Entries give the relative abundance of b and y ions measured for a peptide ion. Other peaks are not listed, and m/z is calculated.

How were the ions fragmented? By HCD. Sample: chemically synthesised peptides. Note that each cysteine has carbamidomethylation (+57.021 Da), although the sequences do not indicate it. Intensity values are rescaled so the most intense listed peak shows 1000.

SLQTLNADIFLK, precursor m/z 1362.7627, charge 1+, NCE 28
  (407.265,190) (y3)
  (430.230,210) (b4)
  (520.349,1000) (y4)
  (543.314,380) (b5)
  (635.376,630) (y5)
  (706.413,510) (y6)
  (728.394,410) (b7)
  (820.456,840) (y7)
  (843.421,750) (b8)
  (933.540,240) (y8)
  (956.505,630) (b9)
  (1034.588,400) (y9)
  (1103.573,400) (b10)
  (1162.647,230) (y10)
  (1216.657,340) (b11)

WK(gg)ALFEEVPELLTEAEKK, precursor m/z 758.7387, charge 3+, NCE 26
  (147.113,40) (y1)
  (275.208,60) (y2)
  (429.224,90) (b2)
  (445.232,30) (b6^2)
  (500.262,40) (b3)
  (509.753,210) (b7^2)
  (559.287,50) (b8^2)
  (579.324,1000) (y10^2)
  (604.330,40) (y5)
  (613.346,70) (b4)
  (628.858,90) (y11^2)
  (705.378,140) (y6)
  (728.877,50) (b11^2)
  (760.414,40) (b5)
  (818.462,150) (y7)
  (831.435,70) (y14^2)
  (887.977,60) (y15^2)
  (889.457,100) (b6)
  (923.496,270) (y16^2)
  (931.546,90) (y8)
  (935.983,170) (b15^2)
  (1000.504,150) (b16^2)
  (1018.499,510) (b7)
  (1060.589,80) (y9)
  (1117.568,470) (b8)
  (1157.641,830) (y10)

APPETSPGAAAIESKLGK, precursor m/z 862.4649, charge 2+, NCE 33
  (147.113,20) (y1)
  (169.097,420) (b2)
  (204.134,90) (y2)
  (266.150,40) (b3)
  (317.218,150) (y3)
  (395.193,90) (b4)
  (445.313,40) (y4)
  (496.240,40) (b5)
  (532.345,130) (y5)
  (571.332,30) (y12^2)
  (583.272,110) (b6)
  (661.388,90) (y6)
  (760.901,30) (b16^2)
  (774.472,80) (y7)
  (778.420,110) (y16^2)
  (808.384,40) (b9)
  (826.946,1000) (y17^2)
  (845.509,40) (y8)
  (879.421,80) (b10)
  (916.546,110) (y9)
  (1044.605,80) (y11)
  (1141.658,650) (y12)
  (1228.690,190) (y13)
  (1329.737,150) (y14)
  (1458.780,30) (y15)
  (1555.833,520) (y16)

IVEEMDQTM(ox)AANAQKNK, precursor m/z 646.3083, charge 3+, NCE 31
  (147.113,50) (y1)
  (213.160,360) (b2)
  (261.156,90) (y2)
  (342.202,50) (b3)
  (389.251,50) (y3)
  (471.245,20) (b4)
  (517.309,40) (y4)
  (546.777,60) (y10^2)
  (588.346,50) (y5)
  (602.285,70) (b5)
  (610.806,110) (y11^2)
  (668.320,200) (y12^2)
  (702.389,90) (y6)
  (733.840,230) (y13^2)
  (773.426,80) (y7)
  (798.361,250) (y14^2)
  (844.464,90) (y8)
  (862.883,1000) (y15^2)
  (912.417,270) (y16^2)
  (991.499,80) (y9)
  (1092.547,80) (y10)
  (1220.605,30) (y11)
  (1335.632,10) (y12)

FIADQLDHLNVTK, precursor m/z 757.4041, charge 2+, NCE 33
  (147.113,410) (y1)
  (248.160,660) (y2)
  (261.160,1000) (b2)
  (332.197,150) (b3)
  (347.229,160) (y3)
  (447.224,140) (b4)
  (461.272,380) (y4)
  (470.267,20) (y8^2)
  (534.296,70) (y9^2)
  (574.356,240) (y5)
  (575.282,100) (b5)
  (584.293,20) (b10^2)
  (591.809,210) (y10^2)
  (627.328,570) (y11^2)
  (683.870,200) (y12^2)
  (688.366,40) (b6)
  (711.415,510) (y6)
  (803.393,100) (b7)
  (826.442,420) (y7)
  (939.526,340) (y8)
  (1053.536,120) (b9)
  (1067.584,200) (y9)
  (1167.579,240) (b10)
  (1182.611,360) (y10)
  (1253.648,880) (y11)
  (1266.648,140) (b11)
  (1367.695,40) (b12)

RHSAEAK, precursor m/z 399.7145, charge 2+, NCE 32
  (147.113,400) (y1)
  (218.150,450) (y2)
  (226.622,90) (b4^2)
  (291.143,200) (b5^2)
  (294.167,70) (b2)
  (321.664,20) (y6^2)
  (326.662,50) (b6^2)
  (347.193,10) (y3)
  (381.199,60) (b3)
  (418.230,20) (y4)
  (452.236,200) (b4)
  (505.262,30) (y5)
  (581.279,1000) (b5)
  (642.321,30) (y6)
  (652.316,240) (b6)

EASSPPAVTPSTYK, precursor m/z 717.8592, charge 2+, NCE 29
  (147.113,50) (y1)
  (201.087,70) (b2)
  (288.119,30) (b3)
  (310.176,10) (y2)
  (375.151,20) (b4)
  (482.261,120) (y9^2)
  (530.787,1000) (y10^2)
  (574.303,20) (y11^2)
  (595.309,160) (y5)
  (696.356,130) (y6)
  (795.425,60) (y7)
  (866.462,50) (y8)
  (963.515,310) (y9)
  (1060.567,390) (y10)
  (1147.599,50) (y11)
  (1234.631,30) (y12)